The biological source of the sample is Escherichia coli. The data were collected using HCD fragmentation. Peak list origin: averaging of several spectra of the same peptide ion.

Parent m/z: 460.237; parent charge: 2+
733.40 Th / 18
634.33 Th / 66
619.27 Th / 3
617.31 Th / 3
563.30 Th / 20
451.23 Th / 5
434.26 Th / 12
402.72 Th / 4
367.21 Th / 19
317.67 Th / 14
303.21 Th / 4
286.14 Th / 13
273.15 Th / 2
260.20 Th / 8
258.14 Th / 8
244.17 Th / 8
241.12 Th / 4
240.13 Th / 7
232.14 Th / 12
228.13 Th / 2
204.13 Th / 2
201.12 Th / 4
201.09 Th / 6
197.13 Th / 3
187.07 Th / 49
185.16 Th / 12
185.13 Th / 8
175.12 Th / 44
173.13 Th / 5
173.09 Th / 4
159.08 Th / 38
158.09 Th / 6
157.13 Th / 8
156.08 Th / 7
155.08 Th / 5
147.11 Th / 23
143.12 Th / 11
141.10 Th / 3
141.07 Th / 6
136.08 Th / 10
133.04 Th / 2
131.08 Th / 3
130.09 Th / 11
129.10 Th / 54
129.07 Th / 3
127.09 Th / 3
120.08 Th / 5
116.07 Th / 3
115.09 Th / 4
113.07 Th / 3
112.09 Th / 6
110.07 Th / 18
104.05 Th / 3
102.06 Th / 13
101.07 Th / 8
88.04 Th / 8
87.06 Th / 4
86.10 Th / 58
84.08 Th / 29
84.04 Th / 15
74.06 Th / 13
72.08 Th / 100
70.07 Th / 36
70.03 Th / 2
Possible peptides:
* DAVAEMKR: 0.99
Modifications: none
Elemental formula: C37H66N12O13S
Theoretical neutral mass: 918.4593 Da
Intensity explained: 57%
Protein match: Pyridoxine 5'-phosphate synthase (pdxJ, P0A794)
Residues: 229-236
Taxon: Escherichia coli
Order taken from the database: none
What each peak is:
733.40 Th / 18 [y6]
634.33 Th / 66 [y5]
619.27 Th / 3 [unassigned]
617.31 Th / 3 [y5-NH3]
563.30 Th / 20 [y4]
451.23 Th / 5 [parent-H2O^2]
434.26 Th / 12 [y3]
402.72 Th / 4 [y7^2]
367.21 Th / 19 [y6^2]
317.67 Th / 14 [y5^2]
303.21 Th / 4 [y2]
286.14 Th / 13 [b3]
273.15 Th / 2 [y4-H2O^2]
260.20 Th / 8 [unassigned]
258.14 Th / 8 [a3]
244.17 Th / 8 [unassigned]
241.12 Th / 4 [unassigned]
240.13 Th / 7 [unassigned]
232.14 Th / 12 [unassigned]
228.13 Th / 2 [unassigned]
204.13 Th / 2 [unassigned]
201.12 Th / 4 [unassigned]
201.09 Th / 6 [int(AE)]
197.13 Th / 3 [unassigned]
187.07 Th / 49 [b2]
185.16 Th / 12 [unassigned]
185.13 Th / 8 [unassigned]
175.12 Th / 44 [y1]
173.13 Th / 5 [unassigned]
173.09 Th / 4 [int(AE-CO)]
159.08 Th / 38 [a2]
158.09 Th / 6 [y1-NH3]
157.13 Th / 8 [unassigned]
156.08 Th / 7 [unassigned]
155.08 Th / 5 [unassigned]
147.11 Th / 23 [unassigned]
143.12 Th / 11 [unassigned]
141.10 Th / 3 [unassigned]
141.07 Th / 6 [unassigned]
136.08 Th / 10 [unassigned]
133.04 Th / 2 [unassigned]
131.08 Th / 3 [unassigned]
130.09 Th / 11 [unassigned]
129.10 Th / 54 [unassigned]
129.07 Th / 3 [unassigned]
127.09 Th / 3 [unassigned]
120.08 Th / 5 [unassigned]
116.07 Th / 3 [unassigned]
115.09 Th / 4 [unassigned]
113.07 Th / 3 [unassigned]
112.09 Th / 6 [immonium R-NH3]
110.07 Th / 18 [unassigned]
104.05 Th / 3 [immonium M]
102.06 Th / 13 [immonium E]
101.07 Th / 8 [unassigned]
88.04 Th / 8 [a1]
87.06 Th / 4 [unassigned]
86.10 Th / 58 [unassigned]
84.08 Th / 29 [immonium K-NH3]
84.04 Th / 15 [immonium E-H2O]
74.06 Th / 13 [unassigned]
72.08 Th / 100 [immonium V]
70.07 Th / 36 [unassigned]
70.03 Th / 2 [unassigned]